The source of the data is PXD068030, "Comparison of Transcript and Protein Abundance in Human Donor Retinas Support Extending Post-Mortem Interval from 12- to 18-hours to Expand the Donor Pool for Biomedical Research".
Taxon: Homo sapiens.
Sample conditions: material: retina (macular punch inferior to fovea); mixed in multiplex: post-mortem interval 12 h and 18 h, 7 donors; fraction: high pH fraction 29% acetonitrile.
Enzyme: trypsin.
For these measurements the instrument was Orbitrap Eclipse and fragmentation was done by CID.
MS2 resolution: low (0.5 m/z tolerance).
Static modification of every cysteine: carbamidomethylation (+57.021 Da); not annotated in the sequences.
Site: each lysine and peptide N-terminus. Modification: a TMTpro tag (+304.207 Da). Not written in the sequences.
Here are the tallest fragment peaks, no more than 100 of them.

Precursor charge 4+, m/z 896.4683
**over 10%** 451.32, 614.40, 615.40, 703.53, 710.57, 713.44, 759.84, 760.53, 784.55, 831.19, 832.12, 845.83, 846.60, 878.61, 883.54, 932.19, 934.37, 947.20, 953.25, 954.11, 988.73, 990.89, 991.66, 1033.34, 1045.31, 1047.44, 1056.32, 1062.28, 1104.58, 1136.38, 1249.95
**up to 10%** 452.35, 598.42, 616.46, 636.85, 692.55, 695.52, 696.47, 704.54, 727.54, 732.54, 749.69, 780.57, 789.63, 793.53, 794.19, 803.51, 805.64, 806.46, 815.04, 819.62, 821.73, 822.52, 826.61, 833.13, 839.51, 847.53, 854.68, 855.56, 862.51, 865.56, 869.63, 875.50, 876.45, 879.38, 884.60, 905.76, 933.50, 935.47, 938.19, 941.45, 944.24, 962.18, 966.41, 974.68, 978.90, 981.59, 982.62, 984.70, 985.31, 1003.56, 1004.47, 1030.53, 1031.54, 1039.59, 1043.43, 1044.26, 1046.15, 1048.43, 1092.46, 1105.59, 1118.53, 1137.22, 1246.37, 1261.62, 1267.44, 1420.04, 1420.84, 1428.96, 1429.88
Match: ISVVWNDDSSSTLTIYNANIDDAGIYK
Reliability: 99%
Calculated mass: 3581.8387 Da
Mass error: +1.5 ppm
Matched intensity: 37%
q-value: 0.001
Precursor neutral mass: 3581.844 Da
Fragment annotation: 953.25 b15-18^2 | 614.40 y2 | 831.19 y12^2 | 615.40 y2 iso1 | 451.32 y1 | 1045.31 y16^2 | 1136.38 b18^2 | 703.53 b4 | 784.55 y4 | 878.61 y13-18^2 | 1249.95 b20^2 | 938.19 y14^2 | 704.54 b4 iso1 | 1118.53 b7 | 452.35 y1 iso1 | 1003.56 b6 | 855.56 y5 | 727.54 y3